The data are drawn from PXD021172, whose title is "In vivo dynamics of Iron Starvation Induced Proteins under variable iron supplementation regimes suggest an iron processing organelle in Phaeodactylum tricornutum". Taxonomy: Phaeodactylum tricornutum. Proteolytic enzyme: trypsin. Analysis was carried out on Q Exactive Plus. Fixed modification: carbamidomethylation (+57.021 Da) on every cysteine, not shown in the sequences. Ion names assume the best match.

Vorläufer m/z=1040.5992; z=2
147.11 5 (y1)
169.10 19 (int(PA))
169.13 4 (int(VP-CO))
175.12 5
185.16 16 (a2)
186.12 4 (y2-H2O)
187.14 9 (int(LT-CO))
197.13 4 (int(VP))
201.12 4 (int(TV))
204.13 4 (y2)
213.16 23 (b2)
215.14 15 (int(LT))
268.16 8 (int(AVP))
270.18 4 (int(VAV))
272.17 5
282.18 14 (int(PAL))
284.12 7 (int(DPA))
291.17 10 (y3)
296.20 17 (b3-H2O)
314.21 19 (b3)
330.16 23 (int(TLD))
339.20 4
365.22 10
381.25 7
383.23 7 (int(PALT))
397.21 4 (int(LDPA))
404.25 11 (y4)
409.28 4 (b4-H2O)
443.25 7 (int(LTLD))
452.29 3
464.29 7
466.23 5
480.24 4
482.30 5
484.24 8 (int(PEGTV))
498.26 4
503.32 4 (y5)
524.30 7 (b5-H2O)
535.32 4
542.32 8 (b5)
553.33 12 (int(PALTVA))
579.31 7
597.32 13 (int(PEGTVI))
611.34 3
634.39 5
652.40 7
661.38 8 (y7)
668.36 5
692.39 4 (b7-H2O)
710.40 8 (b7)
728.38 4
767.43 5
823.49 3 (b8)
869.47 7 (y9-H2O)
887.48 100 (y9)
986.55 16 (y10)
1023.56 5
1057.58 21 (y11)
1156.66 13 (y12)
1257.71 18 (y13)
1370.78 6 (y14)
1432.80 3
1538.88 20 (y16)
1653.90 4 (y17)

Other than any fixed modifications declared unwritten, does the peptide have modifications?
No, none.

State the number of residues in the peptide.
It has 21 residues.

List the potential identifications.
VLTLDPALTVAVPEGTVISGK (near certain)

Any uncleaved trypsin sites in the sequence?
No missed cleavages.

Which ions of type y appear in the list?
y1, y2, y3, y4, y5, y7, y9, y10, y11, y12, y13, y14, y16 and y17.

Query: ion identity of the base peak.
m/z 887.48 corresponds to y9, i.e. the last 9 residues (PEGTVISGK), charge 1+.

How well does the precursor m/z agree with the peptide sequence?
theoretical_mz=1040.5986; error=+0.5 ppm.